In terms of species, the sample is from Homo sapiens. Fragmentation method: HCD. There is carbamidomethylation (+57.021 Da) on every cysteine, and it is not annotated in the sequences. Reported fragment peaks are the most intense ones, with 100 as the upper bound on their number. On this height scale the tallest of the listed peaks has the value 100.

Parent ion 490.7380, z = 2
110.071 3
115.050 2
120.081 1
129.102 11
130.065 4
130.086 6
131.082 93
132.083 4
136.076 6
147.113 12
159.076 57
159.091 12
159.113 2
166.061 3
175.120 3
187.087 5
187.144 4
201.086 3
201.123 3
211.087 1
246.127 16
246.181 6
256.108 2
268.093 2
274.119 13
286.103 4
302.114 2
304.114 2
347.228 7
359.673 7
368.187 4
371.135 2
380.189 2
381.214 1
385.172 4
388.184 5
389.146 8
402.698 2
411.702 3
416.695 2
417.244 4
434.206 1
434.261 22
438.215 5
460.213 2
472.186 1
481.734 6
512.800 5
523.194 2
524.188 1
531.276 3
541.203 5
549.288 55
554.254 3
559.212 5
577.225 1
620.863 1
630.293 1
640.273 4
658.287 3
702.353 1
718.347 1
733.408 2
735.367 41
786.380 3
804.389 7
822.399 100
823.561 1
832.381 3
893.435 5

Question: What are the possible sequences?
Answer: {"SASWDSTVK": "firm, 99%"}

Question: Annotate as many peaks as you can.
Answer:
  147.113 y1
  246.181 y2
  347.228 y3
  434.261 y4
  549.288 y5
  735.367 y6
  368.187 y6(2+)
  822.399 y7
  411.702 y7(2+)
  893.435 y8
  159.076 b2
  129.102 y1-18
  130.086 y1-17
  531.276 y5-18
  718.347 y6-17
  359.673 y6-17(2+)
  804.389 y7-18
  402.698 y7-18(2+)
  438.215 y8-18(2+)
  131.082 a2
  481.734 precursor-18(2+)
  201.123 int. TV
  256.108 int. SW-18
  274.119 int. SW
  286.103 int. DST-18
  302.114 int. WD
  304.114 int. DST
  371.135 int. SWD-18
  389.146 int. SWD
  159.091 imm(W)

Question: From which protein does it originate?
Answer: Protein FAN (NSMAF, Q92636), residues 729 to 737.